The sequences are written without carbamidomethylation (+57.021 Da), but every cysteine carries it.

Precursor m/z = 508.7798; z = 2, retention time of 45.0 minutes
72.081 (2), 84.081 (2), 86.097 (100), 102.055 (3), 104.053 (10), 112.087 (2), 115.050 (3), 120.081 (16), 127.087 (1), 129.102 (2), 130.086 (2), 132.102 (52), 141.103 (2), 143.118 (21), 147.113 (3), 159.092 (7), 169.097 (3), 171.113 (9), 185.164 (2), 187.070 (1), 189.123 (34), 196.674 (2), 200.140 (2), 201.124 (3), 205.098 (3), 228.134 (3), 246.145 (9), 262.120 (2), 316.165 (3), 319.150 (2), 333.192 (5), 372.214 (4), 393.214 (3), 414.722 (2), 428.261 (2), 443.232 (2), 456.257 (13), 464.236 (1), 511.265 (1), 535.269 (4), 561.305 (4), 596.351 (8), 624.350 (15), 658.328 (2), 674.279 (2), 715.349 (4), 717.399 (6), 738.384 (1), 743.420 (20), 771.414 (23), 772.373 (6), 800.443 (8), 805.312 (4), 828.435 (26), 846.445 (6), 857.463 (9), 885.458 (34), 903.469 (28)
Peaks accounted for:
132.102 → y(1) +L
189.123 → y(2) +G
246.145 → y(3) +G
393.214 → y(4) +F
561.305 → y(6) +PA
717.399 → y(7) +R
846.445 → y(8) +E
903.469 → y(9) +G
171.113 → b(2) +LG
456.257 → b(4) +ER
624.350 → b(6) +PA
771.414 → b(7) +F
828.435 → b(8) +G
414.722 → b(8)²⁺
885.458 → b(9) +G
443.232 → b(9)²⁺
228.134 → y(3)-H2O
143.118 → a(2)
428.261 → a(4)
596.351 → a(6)
743.420 → a(7)
800.443 → a(8)
857.463 → a(9)
115.050 → internal GG
141.103 → internal PA-CO
169.097 → internal PA
187.070 → internal GE
205.098 → internal FG
262.120 → internal FGG
316.165 → internal PAF
86.097 → imm(L/I)
102.055 → imm(E)
112.087 → imm(R-NH3)
120.081 → imm(F)
Best match: LGERPAFGGL
Assignment confidence: near certain
Formula: C46H73N13O13 | Monoisotopic mass: 1015.5451 Da | Explained intensity: 86% | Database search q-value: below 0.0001 | From protein: glycogenin glucosyltransferase (SMACR_06637, A0A8S8ZK61) | Location: 546-555 | Peptide ends: one end was not made by the enzyme

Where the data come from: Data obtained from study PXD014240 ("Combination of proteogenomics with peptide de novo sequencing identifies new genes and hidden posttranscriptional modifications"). The sample derives from Sordaria macrospora. The sample: strain: R19027 (wild type); genotype: wild type; genome: PRJNA391581; material: mycelium; time: 7 days; medium: BMM liquid medium; method: trypsin digestion, pH 8. Proteins were proteolysed with trypsin.